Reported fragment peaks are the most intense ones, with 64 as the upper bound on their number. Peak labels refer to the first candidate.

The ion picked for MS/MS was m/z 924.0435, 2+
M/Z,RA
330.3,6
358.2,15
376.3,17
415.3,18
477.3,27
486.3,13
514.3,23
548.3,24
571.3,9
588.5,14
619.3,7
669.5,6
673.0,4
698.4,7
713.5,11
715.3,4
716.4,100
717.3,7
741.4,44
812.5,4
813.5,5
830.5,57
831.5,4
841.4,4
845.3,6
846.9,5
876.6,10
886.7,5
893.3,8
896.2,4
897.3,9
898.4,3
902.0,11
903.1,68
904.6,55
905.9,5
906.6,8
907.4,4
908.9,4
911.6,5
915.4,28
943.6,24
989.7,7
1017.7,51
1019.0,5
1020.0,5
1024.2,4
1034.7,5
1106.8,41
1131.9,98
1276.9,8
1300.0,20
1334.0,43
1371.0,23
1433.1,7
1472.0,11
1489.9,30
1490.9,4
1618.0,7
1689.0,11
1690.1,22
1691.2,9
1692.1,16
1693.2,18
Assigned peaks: 376.3 = y1 +K[+229.1629], 477.3 = y2 +T, 548.3 = y3 +A, 619.3 = y4 +A, 716.4 = y5 +P, 830.5 = y6 +N, 943.6 = y7 +I, 1106.8 = y8 +Y, 1276.9 = y9 +K[+42.0106], 1334.0 = y10 +G, 1489.9 = y12 +GV, 358.2 = b1 +[+229.1629]-Q, 415.3 = b2 +G, 514.3 = b3 +V, 571.3 = b4 +G, 741.4 = b5 +K[+42.0106], 904.6 = b6 +Y, 1017.7 = b7 +I, 1131.9 = b8 +N, 1300.0 = b10 +PA, 1371.0 = b11 +A, 698.4 = y5-H2O, 812.5 = y6-H2O, 813.5 = y6-NH3, 886.7 = b6-H2O, 330.3 = a1, 486.3 = a3, 713.5 = a5, 876.6 = a6, 989.7 = a7, 1472.0 = b12 or y12-H2O, 915.4 = p-H2O²⁺, 717.3 = y5 iso1, 831.5 = y6 iso1, 1490.9 = y12 iso1
Shortlist:
#1 [+229.1629]-QGVGK[+42.0106]YINPAATK[+229.1629]	99%
Mods: a TMT 6/10/11-plex tag on the N-terminus, acetylation on K5 and a TMT 6/10/11-plex tag on K13 | Formula: C78[13C]8H141N19[15N]2O23 | Theoretical neutral mass: 1846.0718 Da | Explained intensity: 75% | Bond coverage: 12 of 12 | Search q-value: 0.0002 | Taxon: Homo sapiens | Measured neutral mass: 1846.072 Da

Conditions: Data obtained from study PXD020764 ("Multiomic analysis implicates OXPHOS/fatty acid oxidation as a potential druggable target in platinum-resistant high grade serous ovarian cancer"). Sample from Homo sapiens. Recorded for this sample: material: cells; health: high grade serous ovarian cancer; extract: acetyl-lysine peptide enrichment (acetylome); multiplexed conditions: cell line pairs (platinum-sensitive and resistant), carboplatin 8 h, 24 h or vehicle, plus bridge channel. The digestion used trypsin. Instrument = Orbitrap Fusion; fragmentation = CID. MS2 resolution: low (0.5 m/z tolerance).